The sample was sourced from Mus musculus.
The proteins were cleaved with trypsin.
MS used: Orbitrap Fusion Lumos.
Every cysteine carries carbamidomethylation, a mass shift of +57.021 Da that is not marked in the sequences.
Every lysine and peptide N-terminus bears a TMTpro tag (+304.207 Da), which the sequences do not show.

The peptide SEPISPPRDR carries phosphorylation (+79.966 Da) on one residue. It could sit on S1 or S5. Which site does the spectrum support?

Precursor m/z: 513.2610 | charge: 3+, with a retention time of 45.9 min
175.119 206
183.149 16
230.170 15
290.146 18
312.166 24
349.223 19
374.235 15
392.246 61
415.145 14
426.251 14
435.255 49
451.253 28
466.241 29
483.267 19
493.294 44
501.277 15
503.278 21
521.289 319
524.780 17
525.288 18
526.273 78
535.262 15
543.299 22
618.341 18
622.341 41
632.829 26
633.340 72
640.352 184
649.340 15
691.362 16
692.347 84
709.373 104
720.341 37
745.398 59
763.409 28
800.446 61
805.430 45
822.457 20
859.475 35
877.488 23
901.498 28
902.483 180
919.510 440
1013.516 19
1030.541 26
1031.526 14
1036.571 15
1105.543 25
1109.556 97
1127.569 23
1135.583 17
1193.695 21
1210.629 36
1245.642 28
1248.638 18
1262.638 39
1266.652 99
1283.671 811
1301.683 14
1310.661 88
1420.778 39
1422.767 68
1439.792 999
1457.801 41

The modified residue is S5: SEPIS[Phospho]PPRDR. The ions b1 at 392.246, b2 at 521.289 and b3 at 618.341 fit S5 and not S1.

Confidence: 99%
Fragment annotation: y1 175.12, y2 290.15, y5-NH3^2 312.17, b1 392.25, internal PPRD 466.24, a2 493.29, b2-H2O 503.28, b2 521.29, y9-H3PO4^2 524.78, y4-H2O 525.29, y4-NH3 526.27, y4 543.30, b3 618.34, y5-H2O 622.34, b9-H3PO4^2 633.34, y5 640.35, y6-H3PO4 709.37, b5-H3PO4 800.45, y7-H3PO4 822.46, y8-H3PO4 919.51, b8 1248.64